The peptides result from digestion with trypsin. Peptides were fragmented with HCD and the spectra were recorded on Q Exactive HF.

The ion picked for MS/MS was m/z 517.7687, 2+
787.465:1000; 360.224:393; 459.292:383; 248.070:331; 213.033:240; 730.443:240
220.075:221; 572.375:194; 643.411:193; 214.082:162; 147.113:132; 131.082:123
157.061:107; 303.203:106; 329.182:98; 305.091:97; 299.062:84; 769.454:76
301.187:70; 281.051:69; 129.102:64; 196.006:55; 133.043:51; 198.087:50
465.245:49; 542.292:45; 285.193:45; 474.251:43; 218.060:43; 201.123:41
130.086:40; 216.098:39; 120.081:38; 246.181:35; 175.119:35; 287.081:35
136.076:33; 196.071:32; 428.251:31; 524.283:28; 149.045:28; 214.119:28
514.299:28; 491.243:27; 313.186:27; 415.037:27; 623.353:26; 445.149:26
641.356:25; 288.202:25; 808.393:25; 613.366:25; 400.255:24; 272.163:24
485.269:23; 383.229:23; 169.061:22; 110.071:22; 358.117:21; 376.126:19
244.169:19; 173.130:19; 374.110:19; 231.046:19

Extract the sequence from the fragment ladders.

Charge 2+ and m/z 517.7687 put the neutral mass of the precursor at 1033.523 Da.

Stepping through the y ions from the C-terminus, beginning from water plus a proton (19.018):
y1 147.113: +128.095 = K
y2 246.181: +99.068 = V
y3 303.203: +57.022 = G
y4 360.224: +57.021 = G
y5 459.292: +99.068 = V
y6 572.375: +113.083 = L/I
y7 643.411: +71.036 = A
y8 730.443: +87.032 = S
y9 787.465: +57.022 = G
Last y ion to MH+: 247.07 = tentatively C(+57.02) + S, order unknown

b ladder, read from the N-terminal end, beginning with a proton (1.007):
b2 248.070: +247.063 = tentatively C(+57.02) + S, order unknown
b3 305.091: +57.021 = G

Result: [247.063 Da]GSALVGGVK, incomplete where a mass is shown. Leu and Ile weigh the same, so both are written L.

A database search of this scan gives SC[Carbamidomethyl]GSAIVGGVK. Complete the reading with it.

SC[Carbamidomethyl] weighs 247.063, for the gap of 247.063.
Whole peptide: calculated 1033.523 Da, measured 1033.523.

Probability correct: 0.99
Fragment annotation: y1-H2O 129.10, y1-NH3 130.09, Imm-C(cam) 133.04, y1 147.11, GSA-H2O internal 198.09, VGG internal 214.12, GSA internal 216.10, C[Carbamidomethyl]G internal 218.06, a2 220.08, y2 246.18, b2 248.07, SAI internal 272.16, y3-H2O 285.19, b3-H2O 287.08, y3 303.20, b3 305.09, VGGV internal 313.19, GSAI internal 329.18, y4 360.22, b4-H2O 374.11, C[Carbamidomethyl]GSA internal 376.13, b5-H2O 445.15, y5 459.29, y10-H2O(2+) 465.25, y10(2+) 474.25, y6 572.38, y7 643.41, y8 730.44, y9-H2O 769.45, y9 787.47